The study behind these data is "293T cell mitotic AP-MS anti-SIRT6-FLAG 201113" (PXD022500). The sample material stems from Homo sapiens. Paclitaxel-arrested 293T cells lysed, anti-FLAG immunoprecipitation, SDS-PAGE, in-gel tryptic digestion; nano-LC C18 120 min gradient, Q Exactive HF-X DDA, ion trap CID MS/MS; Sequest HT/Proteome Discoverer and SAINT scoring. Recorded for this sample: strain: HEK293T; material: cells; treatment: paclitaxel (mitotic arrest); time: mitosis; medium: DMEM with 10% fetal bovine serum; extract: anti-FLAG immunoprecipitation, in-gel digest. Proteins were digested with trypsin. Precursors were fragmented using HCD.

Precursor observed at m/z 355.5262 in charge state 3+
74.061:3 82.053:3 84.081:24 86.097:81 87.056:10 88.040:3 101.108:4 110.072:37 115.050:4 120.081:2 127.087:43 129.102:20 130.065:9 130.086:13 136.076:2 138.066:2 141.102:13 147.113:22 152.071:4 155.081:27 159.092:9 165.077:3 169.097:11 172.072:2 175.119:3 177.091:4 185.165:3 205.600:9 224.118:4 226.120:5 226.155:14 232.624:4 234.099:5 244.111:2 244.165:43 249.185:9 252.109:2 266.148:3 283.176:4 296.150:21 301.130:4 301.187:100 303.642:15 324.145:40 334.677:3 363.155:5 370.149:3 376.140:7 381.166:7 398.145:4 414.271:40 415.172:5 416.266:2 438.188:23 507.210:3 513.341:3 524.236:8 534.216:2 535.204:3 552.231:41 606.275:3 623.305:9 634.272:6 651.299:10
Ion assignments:
301.187  y3
86.097  immonium L/I
244.165  y2
127.087  int(GP-CO)
552.231  b5
414.271  y4
324.145  b2
110.072  immonium H
155.081  int(GP)
84.081  immonium K-NH3
438.188  b4
147.113  y1
296.150  a2
129.102  y1-H2O
226.155  y2-H2O
130.086  y1-NH3
651.299  b6
87.056  immonium N
623.305  a6
159.092  immonium W
524.236  a5
381.166  b3
634.272  b6-NH3
363.155  b3-H2O
415.172  int(WGGN)
283.176  y3-H2O
115.050  int(GG)
101.108  immonium K
301.130  int(WGG)
513.341  y5
535.204  b5-NH3
74.061  y1++
172.072  int(GN)
534.216  b5-H2O
Putative peptide: HWGGNVLGPK - almost certain
Molecular formula: C49H73N15O12 | Intensity explained: 82% | Backbone bonds with an ion: 8 of 9 | Protein's organism: Homo sapiens | Neutral mass: 1063.557 Da | Stretches of unproven order: H1-W2